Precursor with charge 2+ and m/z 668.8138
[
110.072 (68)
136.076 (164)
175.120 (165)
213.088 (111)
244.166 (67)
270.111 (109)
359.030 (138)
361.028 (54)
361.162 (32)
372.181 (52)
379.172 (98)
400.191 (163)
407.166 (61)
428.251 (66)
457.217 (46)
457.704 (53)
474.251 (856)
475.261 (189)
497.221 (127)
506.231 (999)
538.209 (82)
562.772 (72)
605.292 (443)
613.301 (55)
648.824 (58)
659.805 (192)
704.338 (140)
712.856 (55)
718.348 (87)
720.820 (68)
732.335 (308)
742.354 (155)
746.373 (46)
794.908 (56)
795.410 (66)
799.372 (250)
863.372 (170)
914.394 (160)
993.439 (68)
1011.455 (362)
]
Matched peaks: 175.120 (y1) | 474.251 (y4) | 605.292 (y5) | 742.354 (y6) | 799.372 (y7) | 400.191 (y7²⁺) | 914.394 (y8) | 457.704 (y8²⁺) | 1011.455 (y9) | 506.231 (y9²⁺) | 562.772 (y10²⁺) | 613.301 (y11²⁺) | 213.088 (b2) | 732.335 (b7) | 863.372 (b8) | 993.439 (y9-H2O) | 497.221 (y9-H2O²⁺) | 704.338 (a7) | 659.805 (precursor-H2O²⁺) | 270.111 (internal PDG) | 407.166 (internal PDGH) | 538.209 (internal PDGHM) | 110.072 (imm H)
Top candidate: [Gln->pyro-Glu]-QTLPDGHMPAMR
P(correct): 0.99
Precursor error: +5.0 ppm; From protein: Actin-binding LIM protein 1 (ABLIM1, O14639); Protein positions: 689-700; Organism: Homo sapiens; Residues the ladder does not order: P9-M11

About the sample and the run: This sample is of Homo sapiens origin. Fragmentation | HCD.